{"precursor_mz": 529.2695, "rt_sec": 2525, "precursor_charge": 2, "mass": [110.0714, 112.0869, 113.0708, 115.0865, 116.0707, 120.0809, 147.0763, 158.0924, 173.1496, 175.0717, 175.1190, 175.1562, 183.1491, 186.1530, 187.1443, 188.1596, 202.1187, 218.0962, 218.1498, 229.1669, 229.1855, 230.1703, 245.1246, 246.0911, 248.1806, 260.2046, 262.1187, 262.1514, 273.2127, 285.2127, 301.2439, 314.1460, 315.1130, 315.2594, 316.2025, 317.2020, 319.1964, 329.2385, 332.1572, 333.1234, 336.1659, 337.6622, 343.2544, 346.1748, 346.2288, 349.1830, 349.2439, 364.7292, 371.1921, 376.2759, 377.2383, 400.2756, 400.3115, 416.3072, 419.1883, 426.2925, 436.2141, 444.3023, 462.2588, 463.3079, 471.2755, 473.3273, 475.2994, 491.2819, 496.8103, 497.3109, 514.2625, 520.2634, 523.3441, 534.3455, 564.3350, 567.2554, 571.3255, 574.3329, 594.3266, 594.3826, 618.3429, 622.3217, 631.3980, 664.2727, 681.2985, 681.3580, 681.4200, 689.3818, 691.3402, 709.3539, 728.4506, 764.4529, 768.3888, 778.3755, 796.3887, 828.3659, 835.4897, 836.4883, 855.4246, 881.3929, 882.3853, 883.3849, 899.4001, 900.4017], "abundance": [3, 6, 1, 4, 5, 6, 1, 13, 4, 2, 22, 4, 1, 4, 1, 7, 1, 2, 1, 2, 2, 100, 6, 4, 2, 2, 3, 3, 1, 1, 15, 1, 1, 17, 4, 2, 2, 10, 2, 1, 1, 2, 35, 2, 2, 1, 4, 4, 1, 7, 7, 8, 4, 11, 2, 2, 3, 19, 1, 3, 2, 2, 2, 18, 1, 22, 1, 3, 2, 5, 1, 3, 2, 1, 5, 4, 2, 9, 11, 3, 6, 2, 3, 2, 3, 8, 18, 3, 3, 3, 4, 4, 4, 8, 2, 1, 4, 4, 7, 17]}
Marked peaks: 175.1190 -> y1, 262.1514 -> y2, 349.1830 -> y3, 436.2141 -> y4, 567.2554 -> y5, 681.2985 -> y6, 377.2383 -> b1, 491.2819 -> b2, 622.3217 -> b3, 709.3539 -> b4, 796.3887 -> b5, 158.0924 -> y1-NH3, 245.1246 -> y2-NH3, 332.1572 -> y3-NH3, 419.1883 -> y4-NH3, 664.2727 -> y6-NH3, 691.3402 -> b4-H2O, 778.3755 -> b5-H2O, 349.2439 -> a1, 594.3266 -> a3, 681.3580 -> a4, 768.3888 -> a5, 520.2634 -> precursor-H2O++, 315.1130 -> internal NMS-H2O, 333.1234 -> internal NMS, 112.0869 -> immonium R-NH3, 120.0809 -> immonium F, 230.1703 -> intact tag
Peptide call: (tmt)-FNMSSSR [99%]
Mass error: +1.8 ppm
Share of listed intensity explained: 41%
Bond coverage: 6 of 6
Neutral mass: 1056.524 Da
Residues whose order the peaks leave open: none

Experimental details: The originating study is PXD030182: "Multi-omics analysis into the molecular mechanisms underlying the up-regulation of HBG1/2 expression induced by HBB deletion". In terms of species, the sample is from Homo sapiens. The sample was digested using trypsin. Instrument used: LTQ Orbitrap. Fragmentation used: HCD.